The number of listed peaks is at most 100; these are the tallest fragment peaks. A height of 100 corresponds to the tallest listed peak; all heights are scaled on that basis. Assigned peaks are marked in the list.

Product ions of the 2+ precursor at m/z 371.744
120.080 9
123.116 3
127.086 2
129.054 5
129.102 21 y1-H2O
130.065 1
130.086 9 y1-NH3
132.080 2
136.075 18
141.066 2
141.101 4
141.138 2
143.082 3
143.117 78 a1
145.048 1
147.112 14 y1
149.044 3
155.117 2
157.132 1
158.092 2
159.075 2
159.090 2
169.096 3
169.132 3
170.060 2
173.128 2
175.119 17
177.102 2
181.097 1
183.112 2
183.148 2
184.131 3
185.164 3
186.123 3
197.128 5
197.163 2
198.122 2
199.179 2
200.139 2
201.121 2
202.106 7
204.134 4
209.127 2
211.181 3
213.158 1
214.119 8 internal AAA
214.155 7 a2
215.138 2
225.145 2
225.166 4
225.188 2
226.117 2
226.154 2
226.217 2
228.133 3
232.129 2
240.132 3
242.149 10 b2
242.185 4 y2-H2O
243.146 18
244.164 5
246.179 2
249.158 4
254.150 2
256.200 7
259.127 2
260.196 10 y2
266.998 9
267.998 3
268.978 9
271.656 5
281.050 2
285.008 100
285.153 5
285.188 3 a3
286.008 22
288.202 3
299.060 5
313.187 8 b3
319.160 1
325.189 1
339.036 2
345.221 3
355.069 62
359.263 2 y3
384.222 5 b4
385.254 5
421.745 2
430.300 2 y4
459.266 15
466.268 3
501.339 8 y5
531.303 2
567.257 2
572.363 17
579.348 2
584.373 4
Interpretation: (cam)-IAAAVIK
Match confidence: 0.65
Not ruled out: anything else, probability 0.35

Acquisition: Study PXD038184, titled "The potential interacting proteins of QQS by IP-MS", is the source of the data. The sample is from Arabidopsis thaliana. The sample: material: anthers; time: flower stage 12-15; extract: immunoprecipitate. The digesting enzyme was trypsin. Recorded with HCD fragmentation (instrument: LTQ).